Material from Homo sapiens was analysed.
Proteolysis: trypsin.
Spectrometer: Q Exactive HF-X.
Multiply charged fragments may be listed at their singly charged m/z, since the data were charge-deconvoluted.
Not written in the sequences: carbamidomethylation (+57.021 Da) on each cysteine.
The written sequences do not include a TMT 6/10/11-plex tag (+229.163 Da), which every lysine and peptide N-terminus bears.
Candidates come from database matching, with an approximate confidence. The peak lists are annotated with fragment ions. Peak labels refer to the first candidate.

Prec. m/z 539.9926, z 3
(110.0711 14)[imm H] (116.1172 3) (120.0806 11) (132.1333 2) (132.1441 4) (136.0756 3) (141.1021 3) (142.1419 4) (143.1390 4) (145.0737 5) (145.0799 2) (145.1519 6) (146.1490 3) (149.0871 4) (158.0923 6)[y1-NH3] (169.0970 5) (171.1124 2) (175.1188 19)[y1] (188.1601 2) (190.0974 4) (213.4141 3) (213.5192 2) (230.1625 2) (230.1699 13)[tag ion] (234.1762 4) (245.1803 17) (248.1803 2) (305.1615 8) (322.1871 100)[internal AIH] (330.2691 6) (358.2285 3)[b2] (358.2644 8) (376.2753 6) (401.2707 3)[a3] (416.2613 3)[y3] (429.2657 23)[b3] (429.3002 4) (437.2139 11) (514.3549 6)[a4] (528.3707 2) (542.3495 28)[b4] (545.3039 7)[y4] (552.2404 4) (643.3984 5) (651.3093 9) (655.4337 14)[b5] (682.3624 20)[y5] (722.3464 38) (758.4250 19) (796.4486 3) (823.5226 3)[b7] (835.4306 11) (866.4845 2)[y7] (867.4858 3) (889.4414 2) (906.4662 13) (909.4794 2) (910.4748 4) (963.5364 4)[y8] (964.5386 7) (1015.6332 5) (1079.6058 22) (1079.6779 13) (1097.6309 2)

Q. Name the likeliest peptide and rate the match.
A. AGALLPAIHEQLR [99%]

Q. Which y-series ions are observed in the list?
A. y1, y3, y4, y5, y7 and y8.

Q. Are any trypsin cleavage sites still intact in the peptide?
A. No.

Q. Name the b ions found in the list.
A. b2, b3, b4, b5 and b7.